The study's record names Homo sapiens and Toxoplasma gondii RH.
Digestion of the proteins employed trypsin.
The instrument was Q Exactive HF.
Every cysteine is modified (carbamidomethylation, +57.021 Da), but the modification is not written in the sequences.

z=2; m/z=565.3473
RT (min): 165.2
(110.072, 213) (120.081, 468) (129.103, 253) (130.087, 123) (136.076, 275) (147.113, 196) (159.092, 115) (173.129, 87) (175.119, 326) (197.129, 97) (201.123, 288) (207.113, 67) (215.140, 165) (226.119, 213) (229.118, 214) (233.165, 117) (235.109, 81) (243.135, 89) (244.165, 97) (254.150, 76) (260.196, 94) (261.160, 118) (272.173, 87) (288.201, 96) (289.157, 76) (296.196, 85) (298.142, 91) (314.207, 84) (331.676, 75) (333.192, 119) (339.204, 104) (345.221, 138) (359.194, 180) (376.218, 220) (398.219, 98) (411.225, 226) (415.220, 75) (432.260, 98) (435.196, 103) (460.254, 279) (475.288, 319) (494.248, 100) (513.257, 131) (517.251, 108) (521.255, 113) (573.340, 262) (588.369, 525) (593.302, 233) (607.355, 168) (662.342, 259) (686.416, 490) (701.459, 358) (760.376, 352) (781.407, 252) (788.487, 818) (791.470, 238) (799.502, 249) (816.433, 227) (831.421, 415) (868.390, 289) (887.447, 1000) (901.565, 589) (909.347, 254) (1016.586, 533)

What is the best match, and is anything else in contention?
  IDLSLLVQTK, secure, 99%

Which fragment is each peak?
y1 147.113, y3 376.218, y4 475.288, y5 588.369, y6 701.459, y7 788.487, y8 901.565, y9 1016.586, b2 229.118, y1-H2O 129.103, y1-NH3 130.087, y3-NH3 359.194, b4-H2O 411.225, a2 201.123, a3 314.207

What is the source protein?
DNA polymerase (TGVEG_258030, B6KB43, Toxoplasma gondii), residues 1046 to 1055; the same sequence is also encoded elsewhere (other genes: 1).

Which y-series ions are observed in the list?
y1, y3, y4, y5, y6, y7, y8 and y9.

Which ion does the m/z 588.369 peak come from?
That peak, m/z 588.369, is y5: the last 5 residues (LVQTK), charge 1+.